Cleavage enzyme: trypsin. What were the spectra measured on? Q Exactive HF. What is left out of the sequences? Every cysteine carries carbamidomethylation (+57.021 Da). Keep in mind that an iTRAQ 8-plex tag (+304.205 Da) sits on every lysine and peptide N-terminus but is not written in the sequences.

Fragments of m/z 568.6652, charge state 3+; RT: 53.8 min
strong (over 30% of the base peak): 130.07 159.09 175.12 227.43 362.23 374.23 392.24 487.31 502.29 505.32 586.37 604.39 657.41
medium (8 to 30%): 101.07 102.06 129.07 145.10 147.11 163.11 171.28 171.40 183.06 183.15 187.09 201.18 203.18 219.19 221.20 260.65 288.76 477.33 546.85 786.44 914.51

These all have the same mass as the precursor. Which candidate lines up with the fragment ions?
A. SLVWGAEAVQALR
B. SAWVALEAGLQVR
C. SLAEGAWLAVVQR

SLVWGAEAVQALR, candidate A. A count of matched b and y ions gives 9 for A, 2 for B and 3 for C.

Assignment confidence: 0.90
Marked peaks:
ion	m/z
imm W	159.09
b2	505.32
y4	487.31
b3	604.39
b1	392.24
y1	175.12
y5	586.37
y6	657.41
y7	786.44
imm E	102.06
imm Q	101.07
a2	477.33
y9	914.51
internal-GA	129.07